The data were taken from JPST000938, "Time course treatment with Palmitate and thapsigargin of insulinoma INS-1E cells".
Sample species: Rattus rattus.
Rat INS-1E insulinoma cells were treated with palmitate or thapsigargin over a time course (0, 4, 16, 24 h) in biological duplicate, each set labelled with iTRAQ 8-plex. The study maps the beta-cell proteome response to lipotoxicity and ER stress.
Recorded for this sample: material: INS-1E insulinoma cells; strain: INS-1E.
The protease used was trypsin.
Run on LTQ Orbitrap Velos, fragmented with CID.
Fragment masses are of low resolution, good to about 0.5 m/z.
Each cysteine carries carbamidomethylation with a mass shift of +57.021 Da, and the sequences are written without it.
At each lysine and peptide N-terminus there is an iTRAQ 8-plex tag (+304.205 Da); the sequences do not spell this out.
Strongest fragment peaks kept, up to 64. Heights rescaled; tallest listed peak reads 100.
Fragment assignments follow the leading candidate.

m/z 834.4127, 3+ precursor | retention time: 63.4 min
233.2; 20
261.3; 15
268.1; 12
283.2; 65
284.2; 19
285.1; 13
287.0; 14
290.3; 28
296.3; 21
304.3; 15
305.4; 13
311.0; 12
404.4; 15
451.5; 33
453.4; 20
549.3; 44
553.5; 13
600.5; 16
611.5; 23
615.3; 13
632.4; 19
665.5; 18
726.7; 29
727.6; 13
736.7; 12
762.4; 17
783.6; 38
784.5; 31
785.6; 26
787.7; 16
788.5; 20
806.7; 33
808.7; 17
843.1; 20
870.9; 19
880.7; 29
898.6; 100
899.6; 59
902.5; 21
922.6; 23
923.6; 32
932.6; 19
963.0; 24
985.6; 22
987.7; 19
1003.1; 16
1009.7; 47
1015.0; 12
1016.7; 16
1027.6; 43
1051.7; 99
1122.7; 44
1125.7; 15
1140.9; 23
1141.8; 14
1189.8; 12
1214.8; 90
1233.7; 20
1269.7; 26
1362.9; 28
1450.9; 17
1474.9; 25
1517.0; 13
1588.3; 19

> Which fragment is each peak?
451.5,y1 +K
611.5,y2 +C
783.6,y4 +GD
898.6,y5 +D
1027.6,y6 +E
1450.9,y9 +YFL
404.4,b1 +V
923.6,b5
1051.7,b6 +Q
1214.8,b7 +Y
1474.9,b9 +FL
899.6,y5 isotope

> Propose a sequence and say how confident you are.
VLM[Oxidation]CVQYFLEDGDCK (99%)

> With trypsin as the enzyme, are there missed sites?
There are none.

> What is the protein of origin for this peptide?
Protein kinase C delta type (Prkcd, P09215, Rattus norvegicus), residues 114 to 128.

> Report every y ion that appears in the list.
y1, y2, y4, y5, y6 and y9.